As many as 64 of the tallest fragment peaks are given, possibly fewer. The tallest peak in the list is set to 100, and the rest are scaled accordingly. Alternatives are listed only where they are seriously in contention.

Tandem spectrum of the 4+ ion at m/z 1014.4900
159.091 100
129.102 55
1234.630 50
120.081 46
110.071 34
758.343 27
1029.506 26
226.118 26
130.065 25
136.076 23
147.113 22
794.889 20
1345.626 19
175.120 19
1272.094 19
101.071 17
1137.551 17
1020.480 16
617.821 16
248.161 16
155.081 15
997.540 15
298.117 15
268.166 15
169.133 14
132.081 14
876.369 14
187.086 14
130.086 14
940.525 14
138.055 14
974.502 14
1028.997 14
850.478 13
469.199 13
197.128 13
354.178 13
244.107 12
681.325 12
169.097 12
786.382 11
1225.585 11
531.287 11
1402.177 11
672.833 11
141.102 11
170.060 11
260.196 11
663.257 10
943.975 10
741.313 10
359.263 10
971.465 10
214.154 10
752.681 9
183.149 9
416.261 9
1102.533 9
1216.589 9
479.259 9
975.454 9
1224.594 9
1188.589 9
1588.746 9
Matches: {"QATADRDPAGLQHVQPAGQDFSASGWQPGTEYDNVVLK as its M+1 isotope": "very likely, 90%"}
Elemental formula: C176H265N51O60; Intensity explained: 66%; Source protein: Docking protein 2 (DOK2, O60496); Protein positions: 371-408; Precursor neutral mass: 4053.931 Da (M+1 peak)
What each peak is:
y1: 147.113
y2: 260.196
y3: 359.263
y7: 850.478
y11: 1234.630
y11++: 617.821
b7: 758.343
b12: 1224.594
b13++: 681.325
b15++: 794.889
b19++: 971.465
b20++: 1028.997
b21++: 1102.533
y1-H2O: 129.102
y1-NH3: 130.086
y12-H2O++: 672.833
y14-NH3: 1588.746
b4-H2O: 354.178
b5-H2O: 469.199
b7-NH3: 741.313
b15-NH3++: 786.382
b20-NH3++: 1020.480
b22-NH3++: 1137.551
b24-NH3++: 1216.589
a1: 101.071
internal PA-CO: 141.102
internal PG: 155.081
internal PA: 169.097
internal QP: 226.118
internal GW: 244.107
internal PGTEYD: 663.257
immonium H: 110.071
immonium F: 120.081
immonium Y: 136.076
immonium W: 159.091
b20++ isotope: 1029.506

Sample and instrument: Species: Homo sapiens. Proteolysis was carried out with trypsin. Fragmentation used: HCD.